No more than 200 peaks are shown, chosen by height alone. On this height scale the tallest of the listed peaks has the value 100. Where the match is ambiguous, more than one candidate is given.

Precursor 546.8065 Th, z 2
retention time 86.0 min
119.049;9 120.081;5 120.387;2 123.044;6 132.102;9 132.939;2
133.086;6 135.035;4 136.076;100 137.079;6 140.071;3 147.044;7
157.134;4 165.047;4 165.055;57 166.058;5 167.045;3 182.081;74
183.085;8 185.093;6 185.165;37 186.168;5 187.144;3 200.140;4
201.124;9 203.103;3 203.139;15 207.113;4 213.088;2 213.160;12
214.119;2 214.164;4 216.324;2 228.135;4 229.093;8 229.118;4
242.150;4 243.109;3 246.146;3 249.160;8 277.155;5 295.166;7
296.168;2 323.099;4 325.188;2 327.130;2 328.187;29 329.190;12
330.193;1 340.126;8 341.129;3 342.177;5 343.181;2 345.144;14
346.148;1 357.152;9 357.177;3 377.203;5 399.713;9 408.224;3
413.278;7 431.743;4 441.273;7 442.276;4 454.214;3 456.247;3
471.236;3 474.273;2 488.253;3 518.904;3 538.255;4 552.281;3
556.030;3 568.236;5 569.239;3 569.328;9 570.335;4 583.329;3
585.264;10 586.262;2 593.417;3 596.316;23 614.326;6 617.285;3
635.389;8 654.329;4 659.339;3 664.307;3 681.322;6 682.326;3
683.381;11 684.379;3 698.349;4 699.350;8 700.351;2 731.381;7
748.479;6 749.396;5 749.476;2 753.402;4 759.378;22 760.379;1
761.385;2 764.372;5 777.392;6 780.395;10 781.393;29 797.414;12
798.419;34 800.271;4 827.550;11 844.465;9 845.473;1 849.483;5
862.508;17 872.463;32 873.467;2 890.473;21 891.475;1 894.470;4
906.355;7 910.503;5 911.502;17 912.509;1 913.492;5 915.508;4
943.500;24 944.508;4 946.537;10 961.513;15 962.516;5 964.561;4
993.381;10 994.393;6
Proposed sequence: ETNLRYLAL
Match confidence: high, 99%
Next best: none
Error: +0.9 ppm
Backbone bonds with an ion: 7 of 8
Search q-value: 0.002
Neutral mass: 1091.598 Da
Explained peaks:
m/z 132.10: y1
m/z 136.08: immonium Y
m/z 137.08: immonium Y 13C
m/z 203.10: a2
m/z 203.14: y2
m/z 213.09: b2-H2O
m/z 327.13: b3-H2O
m/z 345.14: b3
m/z 346.15: b3 13C
m/z 596.32: b5-H2O
m/z 614.33: b5
m/z 635.39: y5
m/z 748.48: y6
m/z 749.40: a6
m/z 749.48: y6 13C
m/z 759.38: b6-H2O
m/z 760.38: b6-H2O 13C
m/z 777.39: b6
m/z 862.51: y7
m/z 872.46: b7-H2O
m/z 873.47: b7-H2O 13C
m/z 890.47: b7
m/z 891.48: b7 13C
m/z 943.50: b8-H2O
m/z 944.51: b8-H2O 13C
m/z 946.54: y8-NH3
m/z 961.51: b8
m/z 962.52: b8 13C

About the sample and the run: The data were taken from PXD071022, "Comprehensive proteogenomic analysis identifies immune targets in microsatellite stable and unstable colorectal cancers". Taxonomy: Homo sapiens. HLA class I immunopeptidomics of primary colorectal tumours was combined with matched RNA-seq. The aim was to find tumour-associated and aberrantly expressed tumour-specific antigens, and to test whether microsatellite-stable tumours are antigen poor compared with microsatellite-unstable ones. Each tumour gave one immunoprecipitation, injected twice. Sample conditions: material: primary tumor tissue (colon); clinical group: colorectal adenocarcinoma; extract: HLA class I peptides (W6/32 immunoprecipitation). There was no protease digestion in this experiment. Mass spectrometer: Orbitrap Ascend.